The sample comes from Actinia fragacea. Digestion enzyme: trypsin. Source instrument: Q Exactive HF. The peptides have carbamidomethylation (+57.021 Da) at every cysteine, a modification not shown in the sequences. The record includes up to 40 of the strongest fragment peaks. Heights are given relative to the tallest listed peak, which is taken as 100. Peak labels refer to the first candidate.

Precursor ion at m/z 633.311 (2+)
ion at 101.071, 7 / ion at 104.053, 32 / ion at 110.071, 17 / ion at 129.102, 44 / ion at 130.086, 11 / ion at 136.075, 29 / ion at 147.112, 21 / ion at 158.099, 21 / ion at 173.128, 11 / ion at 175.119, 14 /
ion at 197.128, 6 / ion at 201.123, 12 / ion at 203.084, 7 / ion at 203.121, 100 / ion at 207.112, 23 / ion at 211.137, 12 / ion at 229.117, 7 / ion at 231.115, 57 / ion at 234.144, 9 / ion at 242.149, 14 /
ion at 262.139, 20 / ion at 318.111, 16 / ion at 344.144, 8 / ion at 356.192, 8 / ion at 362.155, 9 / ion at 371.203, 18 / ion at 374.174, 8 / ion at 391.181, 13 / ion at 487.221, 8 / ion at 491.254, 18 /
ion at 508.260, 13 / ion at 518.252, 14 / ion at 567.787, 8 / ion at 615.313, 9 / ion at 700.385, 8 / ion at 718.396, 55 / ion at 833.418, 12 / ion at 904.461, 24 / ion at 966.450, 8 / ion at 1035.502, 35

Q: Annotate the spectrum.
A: y1 +K (147.112), y2 +S (234.144), y3 +H (371.203), y4 +H (508.260), y6 +PL (718.396), y7 +D (833.418), y8 +A (904.461), y9 +M (1035.502), y9^2 (518.252), y10^2 +V (567.787), b2 +MV (231.115), b3 +M (362.155), y1-H2O (129.102), y1-NH3 (130.086), y6-H2O (700.385), b3-H2O (344.144), a2 (203.121), internal MA (203.084), internal MAD (318.111), imm. M (104.053), imm. H (110.071)

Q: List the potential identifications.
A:
* MVMADPLHHSK [99%]

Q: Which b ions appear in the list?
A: b2 and b3.

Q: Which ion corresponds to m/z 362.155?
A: The m/z 362.155 peak is b3, meaning the first 3 residues (MVM), charge 1+.

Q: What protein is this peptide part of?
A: Aminopeptidase W07G4.4 (LOC116302420, A0A6P8IMG4, Actinia tenebrosa), residues 350 to 360.